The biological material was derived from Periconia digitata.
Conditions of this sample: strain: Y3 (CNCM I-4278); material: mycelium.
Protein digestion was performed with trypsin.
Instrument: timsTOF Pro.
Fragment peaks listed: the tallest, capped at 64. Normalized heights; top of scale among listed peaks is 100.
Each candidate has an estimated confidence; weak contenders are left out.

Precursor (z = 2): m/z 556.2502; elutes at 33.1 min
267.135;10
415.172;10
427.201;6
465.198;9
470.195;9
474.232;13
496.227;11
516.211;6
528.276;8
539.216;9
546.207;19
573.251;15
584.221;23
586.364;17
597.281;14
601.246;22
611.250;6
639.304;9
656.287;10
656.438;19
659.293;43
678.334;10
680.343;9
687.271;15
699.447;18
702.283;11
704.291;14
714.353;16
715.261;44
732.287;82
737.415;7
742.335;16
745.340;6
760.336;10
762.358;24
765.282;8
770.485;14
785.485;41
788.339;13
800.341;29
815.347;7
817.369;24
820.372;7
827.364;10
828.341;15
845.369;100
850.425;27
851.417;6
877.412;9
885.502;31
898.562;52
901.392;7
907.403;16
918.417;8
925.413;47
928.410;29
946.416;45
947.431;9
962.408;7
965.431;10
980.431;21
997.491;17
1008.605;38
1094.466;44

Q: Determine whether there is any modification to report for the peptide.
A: No, nothing to report.

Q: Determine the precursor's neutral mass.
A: Result 1110.486 Da; calc: (m/z − 1.00728) × 2.

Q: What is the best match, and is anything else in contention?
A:
1. WYNHMLTF - almost certain, 99%

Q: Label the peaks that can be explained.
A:
| m/z | ion |
|---|---|
| 267.135 | y2 |
| 762.358 | y6 |
| 925.413 | y7 |
| 601.246 | b4 |
| 732.287 | b5 |
| 845.369 | b6 |
| 946.416 | b7 |
| 907.403 | y7-H2O |
| 584.221 | b4-NH3 |
| 715.261 | b5-NH3 |
| 827.364 | b6-H2O |
| 828.341 | b6-NH3 |
| 928.410 | b7-H2O |
| 465.198 | b7-NH3 2+ |
| 573.251 | a4 |
| 704.291 | a5 |
| 817.369 | a6 |
| 918.417 | a7 |
| 415.172 | int. YNH |
| 496.227 | int. NHML |
| 546.207 | int. YNHM |

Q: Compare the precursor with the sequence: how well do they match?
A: The deviation from the calculated m/z of 556.2551 is -8.8 ppm.

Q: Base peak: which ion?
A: That's b6 at m/z 845.369, in other words the first 6 residues (WYNHML), charge 1+.

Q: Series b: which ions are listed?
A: b4, b5, b6 and b7.